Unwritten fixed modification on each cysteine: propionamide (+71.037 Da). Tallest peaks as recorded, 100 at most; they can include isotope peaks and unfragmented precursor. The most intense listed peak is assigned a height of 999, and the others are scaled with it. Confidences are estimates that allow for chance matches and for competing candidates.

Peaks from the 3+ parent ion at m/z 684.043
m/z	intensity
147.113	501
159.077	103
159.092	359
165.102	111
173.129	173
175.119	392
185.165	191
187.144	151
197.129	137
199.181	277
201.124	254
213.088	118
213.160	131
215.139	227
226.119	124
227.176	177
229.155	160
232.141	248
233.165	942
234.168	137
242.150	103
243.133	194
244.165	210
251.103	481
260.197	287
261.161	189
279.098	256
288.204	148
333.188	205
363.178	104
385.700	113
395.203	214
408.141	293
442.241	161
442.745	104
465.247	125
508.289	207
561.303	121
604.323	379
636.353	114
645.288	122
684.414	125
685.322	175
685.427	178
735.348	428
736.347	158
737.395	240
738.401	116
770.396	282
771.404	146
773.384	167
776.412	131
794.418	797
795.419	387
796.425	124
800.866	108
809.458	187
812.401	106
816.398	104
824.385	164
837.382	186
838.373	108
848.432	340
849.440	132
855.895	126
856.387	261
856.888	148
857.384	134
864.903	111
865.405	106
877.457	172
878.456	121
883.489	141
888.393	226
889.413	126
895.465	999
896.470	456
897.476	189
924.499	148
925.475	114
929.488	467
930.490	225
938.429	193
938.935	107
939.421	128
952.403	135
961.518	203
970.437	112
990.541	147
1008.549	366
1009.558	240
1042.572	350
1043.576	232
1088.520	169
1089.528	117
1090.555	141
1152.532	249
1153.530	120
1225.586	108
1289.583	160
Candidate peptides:
  GPHALGAPS[Formyl]LLLTGTQLYGR	85%
Modifications: formylation on S9
Explained intensity: 37%
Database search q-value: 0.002
Protein: Integrin alpha-IIb (ITGA2B, P08514)
Protein positions: 367-386
Species: Homo sapiens
Precursor neutral mass: 2049.107 Da
Residues whose order the peaks leave open: G1-A4, L5-A7, P8-S9
Fragment assignments: 175.12 y1+, 226.12 int(GAP), 232.14 y2+, 242.15 int(ALG), 363.18 b4+, 395.20 y3+, 465.25 b10++, 508.29 y4+, 604.32 b7+, 636.35 y5+, 737.40 y6+, 738.40 y6+ 13C, 776.41 y7-H2O+, 794.42 y7+, 795.42 y7+ 13C, 796.43 y7+ 13C2, 816.40 b9+, 877.46 y8-H2O+, 878.46 y8-H2O+ 13C, 895.47 y8+, 896.47 y8+ 13C, 897.48 y8+ 13C2, 929.49 b10+, 930.49 b10+ 13C, 990.54 y9-H2O+, 1008.55 y9+, 1009.56 y9+ 13C, 1042.57 b11+, 1043.58 b11+ 13C

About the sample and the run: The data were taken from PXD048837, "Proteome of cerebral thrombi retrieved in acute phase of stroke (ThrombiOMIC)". Source organism: Homo sapiens. Conditions of this sample: material: cerebral thrombus; clinical group: acute ischemic stroke with large vessel occlusion; treatment: mechanical thrombectomy; extract: gel portion 130-40 kDa, in-gel tryptic digest. The proteins were cleaved with trypsin. Peptides were fragmented with HCD and the spectra were recorded on Q Exactive.